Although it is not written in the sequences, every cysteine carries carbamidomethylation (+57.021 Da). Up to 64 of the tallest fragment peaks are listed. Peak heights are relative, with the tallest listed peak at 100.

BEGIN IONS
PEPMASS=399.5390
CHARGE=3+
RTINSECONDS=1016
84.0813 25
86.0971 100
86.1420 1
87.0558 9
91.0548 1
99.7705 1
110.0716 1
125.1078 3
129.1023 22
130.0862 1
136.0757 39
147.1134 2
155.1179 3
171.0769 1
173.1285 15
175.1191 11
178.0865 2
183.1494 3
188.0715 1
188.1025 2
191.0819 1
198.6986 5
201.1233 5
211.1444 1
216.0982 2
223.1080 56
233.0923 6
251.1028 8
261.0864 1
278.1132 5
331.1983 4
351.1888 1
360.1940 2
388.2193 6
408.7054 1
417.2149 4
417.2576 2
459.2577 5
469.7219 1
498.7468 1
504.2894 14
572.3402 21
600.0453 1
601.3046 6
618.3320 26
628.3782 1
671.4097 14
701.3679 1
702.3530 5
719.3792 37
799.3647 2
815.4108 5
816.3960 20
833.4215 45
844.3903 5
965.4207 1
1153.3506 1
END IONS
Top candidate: LSYNTNSNKR
ID confidence: high
Calculated mass: 1195.5945 Da | Error: +0.5 ppm | Matched intensity: 80% | Bond coverage: 7 of 9 | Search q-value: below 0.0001 | Order not fixed by the main ion series: L1-S2, N8-K9
Labelled peaks: 84.08 is imm(K-NH3) | 86.10 is imm(L/I) | 87.06 is imm(N) | 136.08 is imm(Y) | 173.13 is a2 | 175.12 is y1 | 188.10 is int. NT-CO | 201.12 is b2 | 216.10 is int. NT | 223.11 is int. SY-CO | 233.09 is int. SY-H2O | 251.10 is int. SY | 278.11 is int. YN | 351.19 is y6-H2O^2 | 360.19 is y6^2 | 408.71 is y7-NH3^2 | 417.21 is y7^2 | 417.26 is y3 | 498.75 is y8^2 | 504.29 is y4 | 601.30 is y5-NH3 | 618.33 is y5 | 701.37 is y6-H2O | 702.35 is y6-NH3 | 719.38 is y6 | 815.41 is y7-H2O | 816.40 is y7-NH3 | 833.42 is y7
Probably mixed in: KVLAGPSK, 2+, precursor 400.26. Ions: 147.11 is y1 | 331.20 is y3 | 388.22 is y4 | 459.26 is y5 | 572.34 is y6 | 671.41 is y7

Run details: The sample originates from Schistosoma mansoni. Experimental condition: material: esophageal fragment; time: adult, 45 days after mouse infection. Proteins were subjected to digestion with trypsin.